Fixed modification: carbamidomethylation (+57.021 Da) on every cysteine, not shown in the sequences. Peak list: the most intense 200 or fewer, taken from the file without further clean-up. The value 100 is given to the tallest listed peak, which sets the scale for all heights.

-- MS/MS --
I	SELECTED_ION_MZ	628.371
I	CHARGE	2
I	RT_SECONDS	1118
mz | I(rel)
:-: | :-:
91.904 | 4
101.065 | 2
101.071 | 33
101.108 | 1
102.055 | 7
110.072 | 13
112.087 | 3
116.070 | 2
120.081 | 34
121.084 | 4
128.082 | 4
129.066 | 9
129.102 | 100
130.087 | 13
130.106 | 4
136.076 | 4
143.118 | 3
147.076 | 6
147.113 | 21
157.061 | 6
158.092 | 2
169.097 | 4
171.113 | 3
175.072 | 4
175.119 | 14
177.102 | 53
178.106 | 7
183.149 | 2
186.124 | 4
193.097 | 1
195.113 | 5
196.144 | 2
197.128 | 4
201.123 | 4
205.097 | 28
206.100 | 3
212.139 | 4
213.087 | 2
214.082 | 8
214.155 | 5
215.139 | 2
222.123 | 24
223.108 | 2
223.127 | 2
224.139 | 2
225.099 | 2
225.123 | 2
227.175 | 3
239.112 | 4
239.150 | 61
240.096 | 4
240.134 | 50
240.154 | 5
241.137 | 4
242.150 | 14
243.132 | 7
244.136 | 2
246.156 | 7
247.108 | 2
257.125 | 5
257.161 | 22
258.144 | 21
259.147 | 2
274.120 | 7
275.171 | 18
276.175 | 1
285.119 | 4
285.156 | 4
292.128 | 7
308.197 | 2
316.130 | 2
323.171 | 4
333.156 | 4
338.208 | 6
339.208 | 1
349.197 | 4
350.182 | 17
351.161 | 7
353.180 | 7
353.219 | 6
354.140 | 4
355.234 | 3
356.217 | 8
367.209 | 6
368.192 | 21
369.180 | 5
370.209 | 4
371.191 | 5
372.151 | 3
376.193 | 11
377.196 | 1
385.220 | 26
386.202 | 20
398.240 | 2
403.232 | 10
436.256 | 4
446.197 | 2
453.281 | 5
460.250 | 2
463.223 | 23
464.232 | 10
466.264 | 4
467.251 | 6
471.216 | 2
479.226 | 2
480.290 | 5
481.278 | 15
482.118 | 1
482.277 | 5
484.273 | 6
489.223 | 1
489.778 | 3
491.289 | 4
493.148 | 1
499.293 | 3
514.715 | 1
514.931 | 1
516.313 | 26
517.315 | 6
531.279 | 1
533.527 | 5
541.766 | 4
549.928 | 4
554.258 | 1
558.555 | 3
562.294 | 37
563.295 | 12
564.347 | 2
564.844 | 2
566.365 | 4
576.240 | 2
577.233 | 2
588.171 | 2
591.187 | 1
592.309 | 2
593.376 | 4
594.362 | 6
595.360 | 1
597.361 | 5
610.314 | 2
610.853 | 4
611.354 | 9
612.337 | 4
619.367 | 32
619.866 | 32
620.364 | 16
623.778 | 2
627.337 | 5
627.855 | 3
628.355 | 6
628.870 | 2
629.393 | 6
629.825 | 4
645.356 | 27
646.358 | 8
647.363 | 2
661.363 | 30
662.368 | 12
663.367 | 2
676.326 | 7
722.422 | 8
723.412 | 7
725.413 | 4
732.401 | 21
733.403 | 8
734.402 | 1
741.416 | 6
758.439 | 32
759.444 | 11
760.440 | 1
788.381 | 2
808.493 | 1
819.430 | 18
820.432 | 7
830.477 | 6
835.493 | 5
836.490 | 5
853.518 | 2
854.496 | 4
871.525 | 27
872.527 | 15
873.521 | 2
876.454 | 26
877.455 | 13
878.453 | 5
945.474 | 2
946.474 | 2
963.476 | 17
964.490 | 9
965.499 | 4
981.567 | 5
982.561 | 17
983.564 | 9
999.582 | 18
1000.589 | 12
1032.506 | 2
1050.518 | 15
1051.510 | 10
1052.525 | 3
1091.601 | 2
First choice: QKQLLELQQK
Confidence: 99%
Formula: C55H98N16O17; Monoisotopic mass: 1254.7296 Da; Matched intensity: 51%; Cleavages seen: 9 of 9; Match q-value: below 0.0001; Protein match: Pre-mRNA cleavage complex 2 protein Pcf11 (PCF11, O94913); Residues: 212-221; Taxon: Homo sapiens
Assigned peaks: 147.113 y1 +K; 275.171 y2 +Q; 403.232 y3 +Q; 516.313 y4 +L; 645.356 y5 +E; 758.439 y6 +L; 871.525 y7 +L; 999.582 y8 +Q; 564.347 y9++ +K; 257.161 b2 +QK; 385.220 b3 +Q; 853.518 b7; 981.567 b8 +Q; 491.289 b8++; 129.102 y1-H2O; 130.087 y1-NH3; 258.144 y2-NH3; 386.202 y3-NH3; 741.416 y6-NH3; 854.496 y7-NH3; 982.561 y8-NH3; 239.150 b2-H2O; 240.134 b2-NH3; 367.209 b3-H2O; 368.192 b3-NH3; 480.290 b4-H2O; 481.278 b4-NH3; 593.376 b5-H2O; 594.362 b5-NH3; 722.422 b6-H2O; 101.071 a1; 619.367 precursor-H2O++; 214.155 int(QL-CO); 215.139 int(LE-CO); 225.123 int(LE-H2O); 227.175 int(LL); 242.150 int(QL); 243.132 int(LE); 257.125 int(QQ); 338.208 int(LLE-H2O); 353.180 int(ELQ-H2O); 355.234 int(QLL); 356.217 int(LLE); 370.209 int(LQQ); 371.191 int(ELQ); 484.273 int(QLLE); 101.108 Imm-K; 102.055 Imm-E; 130.106 y1-H2O isotope; 240.154 b2-H2O isotope; 241.137 b2-NH3 isotope; 244.136 int(LE) isotope; 259.147 y2-NH3 isotope; 276.175 y2 isotope; 339.208 int(LLE-H2O) isotope; 482.277 b4-NH3 isotope; 517.315 y4 isotope; 564.844 y9++ isotope; 595.360 b5-NH3 isotope; 619.866 precursor-H2O++ isotope; 620.364 precursor-H2O++ 2nd isotope; 646.358 y5 isotope; 647.363 y5 2nd isotope; 759.444 y6 isotope; 872.527 y7 isotope; 983.564 y8-NH3 isotope; 1000.589 y8 isotope

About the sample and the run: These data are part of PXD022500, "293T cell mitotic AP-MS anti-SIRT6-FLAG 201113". Organism of origin: Homo sapiens. Sample conditions: strain: HEK293T; material: cells; treatment: paclitaxel (mitotic arrest); time: mitosis; medium: DMEM with 10% fetal bovine serum; extract: anti-FLAG immunoprecipitation, in-gel digest. The peptides result from digestion with trypsin. MS2 spectra: HCD, acquired on Q Exactive HF.